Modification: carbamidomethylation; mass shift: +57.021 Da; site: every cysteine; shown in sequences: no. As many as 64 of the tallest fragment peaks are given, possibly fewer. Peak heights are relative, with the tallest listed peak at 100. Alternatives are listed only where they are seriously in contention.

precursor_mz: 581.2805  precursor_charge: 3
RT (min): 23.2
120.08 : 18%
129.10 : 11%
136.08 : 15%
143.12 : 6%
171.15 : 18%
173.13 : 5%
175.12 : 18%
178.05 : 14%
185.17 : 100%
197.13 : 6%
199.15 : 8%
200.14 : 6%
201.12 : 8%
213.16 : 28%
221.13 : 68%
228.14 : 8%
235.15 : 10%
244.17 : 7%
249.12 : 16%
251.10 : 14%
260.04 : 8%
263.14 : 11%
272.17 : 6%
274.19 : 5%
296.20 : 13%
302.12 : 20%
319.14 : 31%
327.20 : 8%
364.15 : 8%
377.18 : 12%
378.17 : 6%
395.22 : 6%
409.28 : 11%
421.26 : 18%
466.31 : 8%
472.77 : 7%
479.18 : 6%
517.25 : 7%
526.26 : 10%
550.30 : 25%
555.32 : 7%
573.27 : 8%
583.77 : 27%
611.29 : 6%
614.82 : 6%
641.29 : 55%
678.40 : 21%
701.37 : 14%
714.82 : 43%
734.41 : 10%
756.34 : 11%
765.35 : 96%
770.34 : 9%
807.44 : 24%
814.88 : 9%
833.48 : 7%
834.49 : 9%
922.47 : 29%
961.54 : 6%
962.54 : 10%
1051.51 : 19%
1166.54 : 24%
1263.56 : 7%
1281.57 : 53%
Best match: LVTFDDEDEKEFVR 0.99
Theoretical neutral mass: 1740.8206 Da | Mass error: -0.6 ppm | Share of listed intensity explained: 69% | Cleavages seen: 13 of 13 | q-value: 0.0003 | Measured neutral mass: 1740.820 Da
Interpreted peaks: 120.08: imm F, 173.13: internal-VT-CO, 175.12: y1, 185.17: a2, 201.12: internal-VT, 213.16: b2, 221.13: internal-TF-CO, 249.12: internal-TF, 274.19: y2, 296.20: b3-H2O, 364.15: internal-TFD, 395.22: y6-H2O(2+), 421.26: y3, 479.18: internal-TFDD, 517.25: y8-H2O(2+), 526.26: y8(2+), 550.30: y4, 583.77: y9(2+), 641.29: y10(2+), 678.40: y5, 714.82: y11(2+), 756.34: y12-H2O(2+), 765.35: y12(2+), 807.44: y6, 814.88: y13(2+), 922.47: y7, 1051.51: y8, 1166.54: y9, 1263.56: y10-H2O, 1281.57: y10

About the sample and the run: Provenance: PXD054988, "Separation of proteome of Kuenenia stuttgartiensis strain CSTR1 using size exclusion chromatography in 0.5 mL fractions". The sample was sourced from Candidatus Kuenenia stuttgartensis. Conditions of this sample: run type: fraction series; strain: CSTR1; material: cell extract; extract: size exclusion fraction F3 (0.5 mL); fraction: F3. The peptides result from digestion with trypsin. Fragmentation: HCD; instrument: Orbitrap Fusion.